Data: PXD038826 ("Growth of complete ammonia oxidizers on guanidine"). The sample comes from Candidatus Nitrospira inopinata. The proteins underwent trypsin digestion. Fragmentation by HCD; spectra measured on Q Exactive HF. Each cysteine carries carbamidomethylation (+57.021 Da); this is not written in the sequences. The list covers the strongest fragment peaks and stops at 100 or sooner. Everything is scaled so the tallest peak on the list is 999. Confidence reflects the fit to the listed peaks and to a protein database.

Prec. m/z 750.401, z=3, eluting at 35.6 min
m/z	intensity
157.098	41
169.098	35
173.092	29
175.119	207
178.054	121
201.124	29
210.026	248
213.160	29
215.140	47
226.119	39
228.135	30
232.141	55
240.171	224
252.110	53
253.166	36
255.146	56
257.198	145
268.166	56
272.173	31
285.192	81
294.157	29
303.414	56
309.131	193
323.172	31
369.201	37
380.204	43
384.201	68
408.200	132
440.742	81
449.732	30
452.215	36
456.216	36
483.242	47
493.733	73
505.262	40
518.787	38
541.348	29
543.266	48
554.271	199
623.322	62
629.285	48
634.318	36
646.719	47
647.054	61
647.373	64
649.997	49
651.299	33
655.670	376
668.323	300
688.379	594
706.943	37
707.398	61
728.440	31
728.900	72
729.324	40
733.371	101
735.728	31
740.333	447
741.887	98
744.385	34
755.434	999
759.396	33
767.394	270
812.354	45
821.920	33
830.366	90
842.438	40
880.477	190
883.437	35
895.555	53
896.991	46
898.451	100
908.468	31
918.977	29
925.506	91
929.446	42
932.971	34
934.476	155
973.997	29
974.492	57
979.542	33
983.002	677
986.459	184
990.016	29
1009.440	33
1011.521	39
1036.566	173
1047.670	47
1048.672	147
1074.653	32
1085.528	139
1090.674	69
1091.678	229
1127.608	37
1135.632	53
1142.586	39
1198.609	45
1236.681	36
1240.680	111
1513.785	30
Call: ADGRGPADIRPITCEVGVLPR 0.99
Calculated monoisotopic mass: 2248.1746 Da
Share of listed intensity explained: 29%
Bonds covered: 11 of 20
Organism: Candidatus Nitrospira
Neutral mass: 2248.181 Da
Identified fragments: y1 (175.119), y2 (272.173), y5 (541.348), y11 (1240.680), y13 2+ (755.434), y16 2+ (896.991), y17 2+ (925.506), y19 3+ (688.379), b6 (554.271), b8 (740.333), b10 2+ (505.262), b17 2+ (883.437), b18 2+ (932.971), y2-NH3 (255.146), int. GPA (226.119)